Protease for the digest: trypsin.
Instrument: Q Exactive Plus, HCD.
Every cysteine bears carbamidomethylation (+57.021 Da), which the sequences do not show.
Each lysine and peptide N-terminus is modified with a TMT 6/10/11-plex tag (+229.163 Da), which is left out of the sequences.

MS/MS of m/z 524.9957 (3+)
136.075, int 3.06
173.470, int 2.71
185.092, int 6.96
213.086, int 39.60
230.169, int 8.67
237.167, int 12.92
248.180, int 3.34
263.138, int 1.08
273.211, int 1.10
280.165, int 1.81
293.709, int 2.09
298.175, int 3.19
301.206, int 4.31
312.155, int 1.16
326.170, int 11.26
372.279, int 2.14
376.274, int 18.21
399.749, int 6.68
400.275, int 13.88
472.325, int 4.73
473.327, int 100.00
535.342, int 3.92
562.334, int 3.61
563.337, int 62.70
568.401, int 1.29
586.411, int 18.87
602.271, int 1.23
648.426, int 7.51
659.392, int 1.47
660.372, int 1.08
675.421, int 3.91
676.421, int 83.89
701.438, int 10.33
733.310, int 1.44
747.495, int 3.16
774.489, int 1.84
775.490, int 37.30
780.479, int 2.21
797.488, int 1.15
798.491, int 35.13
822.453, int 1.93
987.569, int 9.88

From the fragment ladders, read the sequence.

The precursor, m/z 524.9957 with charge state 3+, has neutral mass 1571.965 Da.

Series: y; read from: C-terminus; start: water plus a proton (19.018):
y1 376.274: +357.256 = K(+229.16)
y2 473.327: +97.053 = P
y3 586.411: +113.084 = L/I
y4 701.438: +115.027 = D
y5 798.491: +97.053 = P
From: last y ion; to: whole peptide (MH+); difference: 774.48 = a gap of unknown composition

b ladder (N-terminus first), start = proton (1.007):
b1 301.206: +300.199 = A with the terminal +229.16
b2 400.275: +99.069 = V
b3 563.337: +163.062 = Y
b4 676.421: +113.084 = L/I
b5 775.490: +99.069 = V
b7 987.569: +212.079 = a gap that may be D + P (this step gives no order)
The whole peptide (MH+ - H2O) lies 567.39 above the last b ion, matching a gap of unknown composition

Peptide matched to the spectrum: AVYIVPDLPK, computed mass 1571.969 Da. Note that the steps do not separate L from I.

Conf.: confident, 99%
Annotation:
  136.075 Imm-Y
  185.092 int. PD-CO
  213.086 int. PD
  230.169 intact tag
  237.167 y2++
  263.138 int. VY
  273.211 a1+
  293.709 y3++
  301.206 b1+
  312.155 int. VPD
  326.170 int. PDL
  372.279 a2+
  376.274 y1+
  399.749 y5++
  400.275 b2+
  473.327 y2+
  535.342 a3+
  563.337 b3+
  568.401 y3-H2O+
  586.411 y3+
  648.426 a4+
  676.421 b4+
  701.438 y4+
  747.495 a5+
  775.490 b5+
  780.479 y5-H2O+
  798.491 y5+
  987.569 b7+